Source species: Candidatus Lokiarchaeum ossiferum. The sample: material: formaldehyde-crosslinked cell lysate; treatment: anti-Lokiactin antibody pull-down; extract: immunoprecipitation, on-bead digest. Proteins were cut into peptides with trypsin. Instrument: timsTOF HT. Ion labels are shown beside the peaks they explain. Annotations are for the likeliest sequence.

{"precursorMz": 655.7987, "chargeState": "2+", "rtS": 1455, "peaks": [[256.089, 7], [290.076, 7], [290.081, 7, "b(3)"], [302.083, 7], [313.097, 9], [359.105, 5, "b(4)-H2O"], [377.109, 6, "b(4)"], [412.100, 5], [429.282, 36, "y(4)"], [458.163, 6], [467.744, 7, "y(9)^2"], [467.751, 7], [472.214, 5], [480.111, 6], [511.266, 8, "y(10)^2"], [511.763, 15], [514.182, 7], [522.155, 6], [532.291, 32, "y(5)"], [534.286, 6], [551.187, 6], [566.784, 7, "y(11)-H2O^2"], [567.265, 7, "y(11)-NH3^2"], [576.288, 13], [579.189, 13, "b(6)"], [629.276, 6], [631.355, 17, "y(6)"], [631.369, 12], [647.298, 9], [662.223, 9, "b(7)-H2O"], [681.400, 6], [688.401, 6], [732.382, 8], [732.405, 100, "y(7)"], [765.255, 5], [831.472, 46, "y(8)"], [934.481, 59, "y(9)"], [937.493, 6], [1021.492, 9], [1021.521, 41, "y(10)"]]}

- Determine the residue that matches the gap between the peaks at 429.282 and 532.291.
  The spacing comes out at 103.009. That corresponds to cysteine (C), residue mass 103.009.

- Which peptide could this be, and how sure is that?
  GCESCVTVCPGKK (prob. 0.99)

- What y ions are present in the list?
  y4, y5, y6, y7, y8, y9 and y10.